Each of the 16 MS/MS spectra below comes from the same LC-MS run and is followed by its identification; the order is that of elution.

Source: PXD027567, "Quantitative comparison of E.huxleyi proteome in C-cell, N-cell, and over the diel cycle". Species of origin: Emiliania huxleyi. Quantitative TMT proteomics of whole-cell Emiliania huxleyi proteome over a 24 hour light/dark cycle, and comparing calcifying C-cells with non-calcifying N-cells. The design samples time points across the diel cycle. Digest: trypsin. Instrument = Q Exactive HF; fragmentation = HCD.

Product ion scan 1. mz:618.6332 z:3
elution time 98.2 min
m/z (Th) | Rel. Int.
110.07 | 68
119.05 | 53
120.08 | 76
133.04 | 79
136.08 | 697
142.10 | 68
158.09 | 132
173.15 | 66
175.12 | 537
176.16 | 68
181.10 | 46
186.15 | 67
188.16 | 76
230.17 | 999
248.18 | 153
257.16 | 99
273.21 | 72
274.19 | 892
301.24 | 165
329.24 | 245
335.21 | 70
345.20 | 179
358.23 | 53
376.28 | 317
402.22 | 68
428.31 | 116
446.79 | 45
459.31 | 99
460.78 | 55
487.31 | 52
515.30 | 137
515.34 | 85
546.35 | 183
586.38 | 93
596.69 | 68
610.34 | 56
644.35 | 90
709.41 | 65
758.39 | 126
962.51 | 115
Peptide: [TMT6plex]-N[Deamidated]GLENYC[Carbamidomethyl]YSM[Oxidation]K[TMT6plex] (99%)
Mods: a TMT 6/10/11-plex tag on the N-terminus, deamidation on N1, carbamidomethylation on C7, oxidation on M10 and a TMT 6/10/11-plex tag on K11
Backbone bonds with an ion: 7 of 10
Ions assigned: 133.04 -> Imm-C(cam), 136.08 -> Imm-Y, 230.17 -> cleaved tag, 345.20 -> b1, 376.28 -> y1, 402.22 -> b2, 459.31 -> y2-CH4SO, 487.31 -> a3, 515.30 -> b3, 546.35 -> y3-CH4SO, 610.34 -> y3, 644.35 -> b4, 709.41 -> y4-CH4SO, 758.39 -> b5

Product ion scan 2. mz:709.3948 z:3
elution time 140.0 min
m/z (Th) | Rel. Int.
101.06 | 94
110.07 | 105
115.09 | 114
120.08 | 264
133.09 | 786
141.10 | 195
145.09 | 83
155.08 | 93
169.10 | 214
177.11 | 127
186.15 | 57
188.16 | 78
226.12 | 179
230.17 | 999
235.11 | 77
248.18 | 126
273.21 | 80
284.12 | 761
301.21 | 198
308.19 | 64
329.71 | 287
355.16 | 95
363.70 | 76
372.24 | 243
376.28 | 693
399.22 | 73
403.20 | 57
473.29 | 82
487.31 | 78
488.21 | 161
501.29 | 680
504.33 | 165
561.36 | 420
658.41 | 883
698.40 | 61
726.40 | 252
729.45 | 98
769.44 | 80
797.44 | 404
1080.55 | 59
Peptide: [TMT6plex]-AAEPQAPADFGLAPGQK[TMT6plex] (99%)
Mods: a TMT 6/10/11-plex tag on the N-terminus and a TMT 6/10/11-plex tag on K17
Backbone bonds with an ion: 11 of 16
Cleavage: one end was not made by the enzyme
Ions assigned: 120.08 -> Imm-F, 141.10 -> int. AP-CO, 155.08 -> int. PG, 169.10 -> int. AP, 226.12 -> int. PQ, 230.17 -> cleaved tag, 273.21 -> a1, 284.12 -> int. PAD, 301.21 -> b1, 329.71 -> y4^2, 355.16 -> int. EPQ, 372.24 -> b2, 376.28 -> y1, 473.29 -> a3, 487.31 -> y2-NH3, 488.21 -> int. PADFG, 501.29 -> b3, 504.33 -> y2, 561.36 -> y3, 658.41 -> y4, 698.40 -> a5, 726.40 -> b5, 729.45 -> y5, 769.44 -> a6, 797.44 -> b6, 1080.55 -> b9

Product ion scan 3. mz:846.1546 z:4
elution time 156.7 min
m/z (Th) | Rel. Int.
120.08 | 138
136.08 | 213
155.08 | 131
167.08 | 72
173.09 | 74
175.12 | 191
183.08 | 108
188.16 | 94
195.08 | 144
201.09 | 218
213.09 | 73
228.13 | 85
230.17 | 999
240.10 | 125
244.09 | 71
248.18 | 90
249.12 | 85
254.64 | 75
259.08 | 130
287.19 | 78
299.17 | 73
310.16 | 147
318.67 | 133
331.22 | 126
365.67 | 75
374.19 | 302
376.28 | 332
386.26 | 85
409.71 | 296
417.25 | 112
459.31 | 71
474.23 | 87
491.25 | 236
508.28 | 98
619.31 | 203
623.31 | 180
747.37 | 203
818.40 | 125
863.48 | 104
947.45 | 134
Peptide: [TMT6plex]-TC[Carbamidomethyl]QQAEANLAESDETGYDQIFEQM[Oxidation]K[TMT6plex] isolated at M+1 (90%)
Mods: a TMT 6/10/11-plex tag on the N-terminus, carbamidomethylation on C2, oxidation on M24 and a TMT 6/10/11-plex tag on K25
Backbone bonds with an ion: 7 of 24
Ions assigned: 120.08 -> Imm-F, 136.08 -> Imm-Y, 230.17 -> cleaved tag, 299.17 -> int. ANL, 331.22 -> b1, 376.28 -> y1, 459.31 -> y2-CH4SO, 491.25 -> b2, 619.31 -> b3, 747.37 -> b4, 818.40 -> b5, 863.48 -> y5-CH4SO, 947.45 -> b6

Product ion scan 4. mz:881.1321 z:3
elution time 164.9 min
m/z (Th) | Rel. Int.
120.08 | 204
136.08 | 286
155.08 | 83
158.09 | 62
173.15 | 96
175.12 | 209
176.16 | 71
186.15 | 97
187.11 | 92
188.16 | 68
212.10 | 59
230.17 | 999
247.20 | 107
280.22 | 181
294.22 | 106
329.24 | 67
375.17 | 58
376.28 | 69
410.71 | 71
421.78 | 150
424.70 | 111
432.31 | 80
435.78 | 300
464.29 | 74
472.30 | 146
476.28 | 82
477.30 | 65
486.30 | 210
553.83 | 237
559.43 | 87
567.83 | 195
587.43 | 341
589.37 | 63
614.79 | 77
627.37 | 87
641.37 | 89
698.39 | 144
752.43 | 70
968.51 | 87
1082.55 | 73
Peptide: [TMT6plex]-K[TMT6plex]PGETYFNYNSEYLSTLR isolated at M+1 (99%)
Mods: a TMT 6/10/11-plex tag on the N-terminus and a TMT 6/10/11-plex tag on K1
Backbone bonds with an ion: 12 of 17
Source protein: Small ribosomal subunit protein uS9c (rps9, Q4G346)
Ions assigned: 120.08 -> Imm-F, 136.08 -> Imm-Y, 155.08 -> int. PG, 158.09 -> y1-NH3, 175.12 -> y1, 230.17 -> cleaved tag, 294.22 -> b1^2, 435.78 -> b4^2, 476.28 -> y4, 477.30 -> b5-H2O^2, 486.30 -> b5^2, 559.43 -> a1, 567.83 -> b6^2, 587.43 -> b1, 589.37 -> y5, 641.37 -> b7^2, 698.39 -> b8^2, 752.43 -> y6, 968.51 -> y8, 1082.55 -> y9

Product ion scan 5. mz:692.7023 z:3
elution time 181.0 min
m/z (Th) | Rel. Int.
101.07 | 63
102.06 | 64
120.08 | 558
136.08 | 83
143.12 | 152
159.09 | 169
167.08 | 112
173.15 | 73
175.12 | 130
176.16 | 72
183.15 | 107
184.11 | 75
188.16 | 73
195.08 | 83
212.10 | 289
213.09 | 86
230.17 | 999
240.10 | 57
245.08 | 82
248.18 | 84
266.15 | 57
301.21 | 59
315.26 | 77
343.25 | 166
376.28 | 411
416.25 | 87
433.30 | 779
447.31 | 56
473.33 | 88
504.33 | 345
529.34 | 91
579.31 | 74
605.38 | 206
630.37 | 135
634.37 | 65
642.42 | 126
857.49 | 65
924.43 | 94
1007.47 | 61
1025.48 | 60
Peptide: [TMT6plex]-WYTEDTFGLQTAGK[TMT6plex] isolated at M+1 (99%)
Mods: a TMT 6/10/11-plex tag on the N-terminus and a TMT 6/10/11-plex tag on K14
Backbone bonds with an ion: 8 of 13
Ions assigned: 101.07 -> Imm-Q, 102.06 -> Imm-E, 120.08 -> Imm-F, 136.08 -> Imm-Y, 159.09 -> Imm-W, 230.17 -> cleaved tag, 245.08 -> int. ED, 376.28 -> y1, 416.25 -> b1, 433.30 -> y2, 504.33 -> y3, 579.31 -> b2, 605.38 -> y4, 924.43 -> b5, 1007.47 -> b6-H2O, 1025.48 -> b6

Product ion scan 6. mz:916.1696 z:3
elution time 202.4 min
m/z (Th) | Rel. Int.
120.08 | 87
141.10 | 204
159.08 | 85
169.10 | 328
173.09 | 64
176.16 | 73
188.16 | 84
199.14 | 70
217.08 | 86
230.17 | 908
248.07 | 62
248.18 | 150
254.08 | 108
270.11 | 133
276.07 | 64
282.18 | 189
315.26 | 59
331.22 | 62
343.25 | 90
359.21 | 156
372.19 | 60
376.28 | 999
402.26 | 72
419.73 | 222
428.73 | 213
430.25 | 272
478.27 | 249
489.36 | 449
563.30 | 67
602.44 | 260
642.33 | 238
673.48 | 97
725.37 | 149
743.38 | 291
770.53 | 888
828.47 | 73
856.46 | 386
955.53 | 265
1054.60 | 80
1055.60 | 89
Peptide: [TMT6plex]-EAPDTIVVDC[Carbamidomethyl]SATDATVPALLK[TMT6plex] isolated at M+2 (99%)
Mods: a TMT 6/10/11-plex tag on the N-terminus, carbamidomethylation on C10 and a TMT 6/10/11-plex tag on K22
Backbone bonds with an ion: 12 of 21
Source protein: Homoserine dehydrogenase (EMIHUDRAFT_420567, R1DL14)
Ions assigned: 141.10 -> int. AP-CO, 159.08 -> int. SA, 169.10 -> int. AP, 173.09 -> int. AT, 199.14 -> int. VV, 217.08 -> int. DT, 230.17 -> cleaved tag, 248.07 -> int. C[Carbamidomethyl]S, 276.07 -> int. DC[Carbamidomethyl], 282.18 -> int. PAL, 331.22 -> a1, 359.21 -> b1, 376.28 -> y1, 402.26 -> a2, 430.25 -> b2, 489.36 -> y2, 602.44 -> y3, 642.33 -> b4, 673.48 -> y4, 725.37 -> b5-H2O, 743.38 -> b5, 770.53 -> y5, 828.47 -> a6, 856.46 -> b6, 955.53 -> b7, 1054.60 -> b8, 1055.60 -> b8+i

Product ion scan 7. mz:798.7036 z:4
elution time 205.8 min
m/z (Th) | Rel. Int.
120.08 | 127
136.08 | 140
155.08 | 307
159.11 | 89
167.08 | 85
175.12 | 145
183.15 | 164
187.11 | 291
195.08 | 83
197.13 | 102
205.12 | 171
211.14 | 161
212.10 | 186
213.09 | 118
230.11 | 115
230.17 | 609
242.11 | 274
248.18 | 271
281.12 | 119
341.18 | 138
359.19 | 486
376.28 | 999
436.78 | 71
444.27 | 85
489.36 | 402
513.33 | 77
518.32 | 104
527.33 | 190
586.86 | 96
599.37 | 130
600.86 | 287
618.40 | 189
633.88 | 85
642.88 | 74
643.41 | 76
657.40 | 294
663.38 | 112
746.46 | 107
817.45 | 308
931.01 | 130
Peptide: [TMT6plex]-VDK[TMT6plex]APVESYADIGGLETQIQEIK[TMT6plex] isolated at M+1 (90%)
Mods: a TMT 6/10/11-plex tag on the N-terminus, a TMT 6/10/11-plex tag on K3 and a TMT 6/10/11-plex tag on K23
Backbone bonds with an ion: 10 of 22
Ions assigned: 136.08 -> Imm-Y, 230.17 -> cleaved tag, 376.28 -> y1, 436.78 -> b4^2, 444.27 -> b2, 489.36 -> y2, 599.37 -> b7^2, 618.40 -> y3, 633.88 -> b8-H2O^2, 642.88 -> b8^2, 746.46 -> y4, 817.45 -> b11^2, 931.01 -> b14^2

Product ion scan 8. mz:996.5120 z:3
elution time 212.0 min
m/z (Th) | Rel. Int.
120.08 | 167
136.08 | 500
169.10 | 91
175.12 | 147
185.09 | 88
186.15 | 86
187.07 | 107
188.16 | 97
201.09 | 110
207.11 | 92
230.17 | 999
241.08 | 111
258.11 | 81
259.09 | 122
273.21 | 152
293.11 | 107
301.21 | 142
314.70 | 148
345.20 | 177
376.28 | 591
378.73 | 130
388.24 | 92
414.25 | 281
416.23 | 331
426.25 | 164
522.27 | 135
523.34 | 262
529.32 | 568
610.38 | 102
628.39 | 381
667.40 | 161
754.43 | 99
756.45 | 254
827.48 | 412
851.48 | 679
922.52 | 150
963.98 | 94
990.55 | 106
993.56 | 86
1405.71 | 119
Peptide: [TMT6plex]-DALVQAYEELSSGSGGEAAAPSGSFK[TMT6plex] isolated at M+1 (99%)
Mods: a TMT 6/10/11-plex tag on the N-terminus and a TMT 6/10/11-plex tag on K26
Backbone bonds with an ion: 15 of 25
Ions assigned: 120.08 -> Imm-F, 136.08 -> Imm-Y, 169.10 -> int. AP, 185.09 -> int. PS, 187.07 -> int. GE, 201.09 -> int. EA, 230.17 -> cleaved tag, 241.08 -> int. EE-H2O, 258.11 -> int. GEA, 259.09 -> int. EE, 293.11 -> int. YE, 345.20 -> b1, 376.28 -> y1, 388.24 -> a2, 416.23 -> b2, 426.25 -> y6^2, 523.34 -> y2, 529.32 -> b3, 610.38 -> y3, 628.39 -> b4, 667.40 -> y4, 754.43 -> y5, 756.45 -> b5, 827.48 -> b6, 851.48 -> y6, 922.52 -> y7, 990.55 -> b7, 993.56 -> y8

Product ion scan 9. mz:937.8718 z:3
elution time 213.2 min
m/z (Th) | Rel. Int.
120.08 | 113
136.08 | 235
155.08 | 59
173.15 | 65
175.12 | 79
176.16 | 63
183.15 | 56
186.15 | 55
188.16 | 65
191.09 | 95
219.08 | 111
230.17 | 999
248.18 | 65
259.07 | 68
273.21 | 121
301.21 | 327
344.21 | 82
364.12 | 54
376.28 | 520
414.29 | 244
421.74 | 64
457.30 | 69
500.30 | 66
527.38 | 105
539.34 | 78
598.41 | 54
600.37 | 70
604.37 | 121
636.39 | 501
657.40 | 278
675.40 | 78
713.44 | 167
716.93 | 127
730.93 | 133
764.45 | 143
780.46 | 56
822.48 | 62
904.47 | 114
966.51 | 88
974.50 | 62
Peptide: [TMT6plex]-ALLADK[TMT6plex]ENFVTALSDGAPYK[TMT6plex] isolated at M+1 (99%)
Mods: a TMT 6/10/11-plex tag on the N-terminus, a TMT 6/10/11-plex tag on K6 and a TMT 6/10/11-plex tag on K20
Backbone bonds with an ion: 14 of 19
Ions assigned: 120.08 -> Imm-F, 136.08 -> Imm-Y, 230.17 -> cleaved tag, 273.21 -> a1, 301.21 -> b1, 376.28 -> y1, 414.29 -> b2, 527.38 -> b3, 539.34 -> y2, 598.41 -> b4, 600.37 -> b7^2, 636.39 -> y3, 657.40 -> b8^2, 713.44 -> b5, 730.93 -> b9^2, 764.45 -> y5, 780.46 -> b10^2, 966.51 -> y7

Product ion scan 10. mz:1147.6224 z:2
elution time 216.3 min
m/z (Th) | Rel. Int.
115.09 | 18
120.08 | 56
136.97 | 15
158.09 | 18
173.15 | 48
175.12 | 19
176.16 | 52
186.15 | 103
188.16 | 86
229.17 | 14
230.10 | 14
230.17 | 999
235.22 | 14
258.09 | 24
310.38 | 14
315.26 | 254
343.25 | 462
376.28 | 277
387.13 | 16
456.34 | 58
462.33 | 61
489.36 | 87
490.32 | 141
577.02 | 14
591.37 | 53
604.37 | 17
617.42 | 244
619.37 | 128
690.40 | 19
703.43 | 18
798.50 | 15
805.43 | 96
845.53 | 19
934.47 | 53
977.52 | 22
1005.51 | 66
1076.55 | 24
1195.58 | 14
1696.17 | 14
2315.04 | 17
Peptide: [TMT6plex]-LFEADEAASGLDLDGALK[TMT6plex] isolated at M+1 (99%)
Mods: a TMT 6/10/11-plex tag on the N-terminus and a TMT 6/10/11-plex tag on K18
Backbone bonds with an ion: 12 of 17
Source protein: Pyruvate dehydrogenase E1, alpha subunit (EHUX00137_LOCUS46395, R1B9S2)
Ions assigned: 120.08 -> Imm-F, 230.17 -> cleaved tag, 315.26 -> a1, 343.25 -> b1, 376.28 -> y1, 462.33 -> a2, 489.36 -> y2, 490.32 -> b2, 591.37 -> a3, 617.42 -> y4, 619.37 -> b3, 690.40 -> b4, 805.43 -> b5, 845.53 -> y6, 934.47 -> b6, 977.52 -> a7, 1005.51 -> b7, 1076.55 -> b8

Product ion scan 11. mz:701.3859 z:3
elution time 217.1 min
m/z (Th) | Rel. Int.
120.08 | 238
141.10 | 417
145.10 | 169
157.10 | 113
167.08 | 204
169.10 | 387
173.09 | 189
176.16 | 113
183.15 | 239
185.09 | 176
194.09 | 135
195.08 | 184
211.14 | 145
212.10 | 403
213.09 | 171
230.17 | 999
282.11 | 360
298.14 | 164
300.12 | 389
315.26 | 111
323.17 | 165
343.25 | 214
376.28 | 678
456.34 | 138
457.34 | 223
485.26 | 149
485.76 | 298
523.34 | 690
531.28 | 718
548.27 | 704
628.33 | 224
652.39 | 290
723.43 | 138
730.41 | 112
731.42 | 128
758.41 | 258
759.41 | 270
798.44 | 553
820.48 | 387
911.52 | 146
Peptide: [TMT6plex]-WDPLGLAPSDPAEFK[TMT6plex] isolated at M+1 (99%)
Mods: a TMT 6/10/11-plex tag on the N-terminus and a TMT 6/10/11-plex tag on K15
Backbone bonds with an ion: 9 of 14
Ions assigned: 120.08 -> Imm-F, 230.17 -> cleaved tag, 282.11 -> int. PSD-H2O, 298.14 -> int. PAE, 300.12 -> int. PSD, 376.28 -> y1, 523.34 -> y2, 531.28 -> b2, 628.33 -> b3, 652.39 -> y3, 723.43 -> y4, 798.44 -> b5, 820.48 -> y5, 911.52 -> b6

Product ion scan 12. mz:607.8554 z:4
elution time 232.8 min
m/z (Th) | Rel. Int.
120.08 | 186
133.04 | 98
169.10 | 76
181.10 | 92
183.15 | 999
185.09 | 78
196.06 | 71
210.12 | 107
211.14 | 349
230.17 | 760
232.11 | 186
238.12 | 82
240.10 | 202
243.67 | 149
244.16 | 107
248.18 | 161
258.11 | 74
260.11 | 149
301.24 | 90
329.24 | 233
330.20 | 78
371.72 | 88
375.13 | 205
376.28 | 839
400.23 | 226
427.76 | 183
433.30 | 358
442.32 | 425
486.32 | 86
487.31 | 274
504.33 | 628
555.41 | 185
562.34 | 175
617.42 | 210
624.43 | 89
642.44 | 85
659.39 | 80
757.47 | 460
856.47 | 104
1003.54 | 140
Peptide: [TMT6plex]-VLISDPIEQVC[Carbamidomethyl]VDILQK[TMT6plex] isolated at M+1 (99%)
Mods: a TMT 6/10/11-plex tag on the N-terminus, carbamidomethylation on C11 and a TMT 6/10/11-plex tag on K17
Backbone bonds with an ion: 8 of 16
Ions assigned: 133.04 -> Imm-C(cam), 230.17 -> cleaved tag, 244.16 -> y2-NH3^2, 301.24 -> a1, 329.24 -> b1, 375.13 -> int. C[Carbamidomethyl]VD, 376.28 -> y1, 442.32 -> b2, 486.32 -> y2-H2O, 487.31 -> y2-NH3, 504.33 -> y2, 555.41 -> b3, 617.42 -> y3, 624.43 -> b4-H2O, 642.44 -> b4, 757.47 -> b5

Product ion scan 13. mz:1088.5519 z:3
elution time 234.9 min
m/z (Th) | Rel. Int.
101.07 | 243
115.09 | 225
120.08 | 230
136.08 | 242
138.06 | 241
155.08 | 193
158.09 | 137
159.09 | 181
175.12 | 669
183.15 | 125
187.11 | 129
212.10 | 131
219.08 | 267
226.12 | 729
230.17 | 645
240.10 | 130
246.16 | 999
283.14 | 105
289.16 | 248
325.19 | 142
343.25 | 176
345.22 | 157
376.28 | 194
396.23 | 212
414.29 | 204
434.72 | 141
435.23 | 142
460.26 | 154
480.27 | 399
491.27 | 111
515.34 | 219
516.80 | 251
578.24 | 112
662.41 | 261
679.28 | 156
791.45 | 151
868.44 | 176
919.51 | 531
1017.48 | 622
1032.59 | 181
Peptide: [TMT6plex]-LATFEQLIDVAM[Oxidation]AESGPQVPLQTC[Carbamidomethyl]GDAR isolated at M+1 (90%)
Mods: a TMT 6/10/11-plex tag on the N-terminus, oxidation on M12 and carbamidomethylation on C24
Backbone bonds with an ion: 12 of 27
Ions assigned: 101.07 -> Imm-Q, 120.08 -> Imm-F, 155.08 -> int. GP, 158.09 -> y1-NH3, 175.12 -> y1, 219.08 -> int. AM[Oxidation], 226.12 -> int. PQ, 230.17 -> cleaved tag, 246.16 -> y2, 283.14 -> int. GPQ, 325.19 -> int. PQV, 343.25 -> b1, 414.29 -> b2, 515.34 -> b3, 578.24 -> y5, 662.41 -> b4, 679.28 -> y6, 791.45 -> b5, 919.51 -> b6, 1017.48 -> y9, 1032.59 -> b7

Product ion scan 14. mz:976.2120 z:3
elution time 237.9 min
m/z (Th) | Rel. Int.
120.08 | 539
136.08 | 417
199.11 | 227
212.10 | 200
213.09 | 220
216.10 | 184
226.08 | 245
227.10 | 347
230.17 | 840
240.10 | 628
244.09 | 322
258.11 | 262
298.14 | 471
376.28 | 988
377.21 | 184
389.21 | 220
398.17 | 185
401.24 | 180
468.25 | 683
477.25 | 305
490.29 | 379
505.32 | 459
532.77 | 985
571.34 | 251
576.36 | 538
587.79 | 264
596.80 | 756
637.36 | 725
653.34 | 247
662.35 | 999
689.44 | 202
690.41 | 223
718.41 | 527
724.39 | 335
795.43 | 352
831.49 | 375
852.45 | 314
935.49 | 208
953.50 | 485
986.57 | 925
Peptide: [TMT6plex]-M[Oxidation]IFSAGTEQLALVAYVPEALAEK[TMT6plex] isolated at M+1 (99%)
Mods: a TMT 6/10/11-plex tag on the N-terminus, oxidation on M1 and a TMT 6/10/11-plex tag on K23
Backbone bonds with an ion: 12 of 22
Source protein: Uncharacterized protein (EMIHUDRAFT_106019, R1BFX6)
Ions assigned: 120.08 -> Imm-F, 136.08 -> Imm-Y, 199.11 -> int. PE-CO, 216.10 -> int. SAG, 227.10 -> int. PE, 230.17 -> cleaved tag, 240.10 -> int. EQ-H2O, 258.11 -> int. EQ, 298.14 -> int. PEA, 376.28 -> y1, 377.21 -> b1, 490.29 -> b2, 505.32 -> y2, 576.36 -> y3, 637.36 -> b3, 689.44 -> y4, 724.39 -> b4, 795.43 -> b5, 852.45 -> b6, 935.49 -> b7-H2O, 953.50 -> b7, 986.57 -> y7

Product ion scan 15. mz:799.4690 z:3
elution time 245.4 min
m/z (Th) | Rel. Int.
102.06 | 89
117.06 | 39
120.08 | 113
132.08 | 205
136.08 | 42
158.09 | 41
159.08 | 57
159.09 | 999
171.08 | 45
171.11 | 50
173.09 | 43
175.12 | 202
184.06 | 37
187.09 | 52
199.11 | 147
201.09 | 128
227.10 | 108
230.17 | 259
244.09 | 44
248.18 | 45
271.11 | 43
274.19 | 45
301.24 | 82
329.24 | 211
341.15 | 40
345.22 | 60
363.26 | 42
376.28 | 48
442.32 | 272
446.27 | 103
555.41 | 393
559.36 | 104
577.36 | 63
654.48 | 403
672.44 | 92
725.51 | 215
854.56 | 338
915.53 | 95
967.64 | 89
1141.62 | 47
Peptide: [TMT6plex]-VILVAELWTPENELLTAVR isolated at M+1 (99%)
Mods: a TMT 6/10/11-plex tag on the N-terminus
Backbone bonds with an ion: 15 of 18
Ions assigned: 102.06 -> Imm-E, 158.09 -> y1-NH3, 159.09 -> Imm-W, 171.11 -> int. VA, 173.09 -> int. TA, 175.12 -> y1, 199.11 -> int. TP, 201.09 -> int. AE, 227.10 -> int. PE, 230.17 -> cleaved tag, 244.09 -> int. EN, 274.19 -> y2, 301.24 -> a1, 329.24 -> b1, 341.15 -> int. PEN, 345.22 -> y3, 442.32 -> b2, 446.27 -> y4, 555.41 -> b3, 559.36 -> y5, 654.48 -> b4, 672.44 -> y6, 725.51 -> b5, 854.56 -> b6, 915.53 -> y8, 967.64 -> b7, 1141.62 -> y10

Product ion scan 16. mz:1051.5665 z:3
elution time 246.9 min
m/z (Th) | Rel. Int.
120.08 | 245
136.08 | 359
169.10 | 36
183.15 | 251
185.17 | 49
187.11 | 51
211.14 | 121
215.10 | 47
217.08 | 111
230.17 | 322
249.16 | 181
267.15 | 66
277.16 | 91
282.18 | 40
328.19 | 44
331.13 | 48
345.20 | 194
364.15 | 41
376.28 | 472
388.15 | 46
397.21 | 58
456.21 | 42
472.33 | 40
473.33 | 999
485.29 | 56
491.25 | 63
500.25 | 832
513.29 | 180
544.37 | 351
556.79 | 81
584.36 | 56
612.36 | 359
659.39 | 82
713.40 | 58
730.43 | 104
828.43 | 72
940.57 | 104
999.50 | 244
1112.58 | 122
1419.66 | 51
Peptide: [TMT6plex]-DPAVTDNGLYIVDVFFDTPIADAPK[TMT6plex] isolated at M+1 (99%)
Mods: a TMT 6/10/11-plex tag on the N-terminus and a TMT 6/10/11-plex tag on K25
Backbone bonds with an ion: 13 of 24
Ions assigned: 120.08 -> Imm-F, 136.08 -> Imm-Y, 169.10 -> int. PA, 183.15 -> int. PI-CO, 187.11 -> int. VD-CO, 211.14 -> int. PI, 215.10 -> int. VD, 217.08 -> int. TD, 230.17 -> cleaved tag, 249.16 -> int. LY-CO, 277.16 -> int. LY, 282.18 -> int. PIA, 328.19 -> int. IVD, 331.13 -> int. TDN, 345.20 -> b1, 364.15 -> int. FDT, 376.28 -> y1, 388.15 -> int. TDNG, 397.21 -> int. PIAD, 473.33 -> y2, 485.29 -> a3, 491.25 -> int. YIVD, 513.29 -> b3, 544.37 -> y3, 584.36 -> a4, 612.36 -> b4, 659.39 -> y4, 713.40 -> b5, 730.43 -> y5, 828.43 -> b6, 940.57 -> y7, 999.50 -> b8, 1112.58 -> b9